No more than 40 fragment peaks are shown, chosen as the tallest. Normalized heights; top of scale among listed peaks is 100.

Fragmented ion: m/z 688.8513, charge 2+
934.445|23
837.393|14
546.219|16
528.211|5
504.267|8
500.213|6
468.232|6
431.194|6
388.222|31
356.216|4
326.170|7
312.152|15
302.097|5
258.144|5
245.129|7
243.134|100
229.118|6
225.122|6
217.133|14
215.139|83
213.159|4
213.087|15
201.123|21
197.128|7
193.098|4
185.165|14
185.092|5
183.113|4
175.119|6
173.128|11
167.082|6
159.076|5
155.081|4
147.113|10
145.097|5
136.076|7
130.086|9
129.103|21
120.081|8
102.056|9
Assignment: IELSPFGEDIEK
Chance of being right: 99%
Mods: none | Chemical formula: C62H97N13O22 | Calculated mass: 1375.6871 Da | Precursor mass error: +0.7 ppm | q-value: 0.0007 | Protein match: Flavodoxin (BG04_1870, A0A0B6AEV3) | Taxon: Priestia megaterium | Observed mass: 1375.688 Da | Order not fixed by the main ion series: I1-E2, F6-E8, D9-E11
Fragment matches: [(102.06, "E immonium"), (120.08, "F immonium"), (129.10, "y1-18"), (130.09, "y1-17"), (147.11, "y1"), (167.08, "int SP-18"), (173.13, "int LS-28"), (183.11, "int LS-18"), (185.09, "int SP"), (201.12, "int LS"), (215.14, "a2"), (217.13, "int PF-28"), (225.12, "b2-18"), (229.12, "int DI"), (243.13, "b2"), (245.13, "int PF"), (258.14, "y2-18"), (302.10, "int GED"), (356.22, "b3"), (431.19, "int PFGE"), (504.27, "y4"), (546.22, "int PFGED"), (837.39, "y7"), (934.45, "y8")]

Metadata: This sample is of Priestia megaterium NBRC 15308 = ATCC 14581 origin. Sample conditions: strain: NBRC 15308 (ATCC 14581). The enzyme used for digestion was trypsin. Instrument: Q Exactive.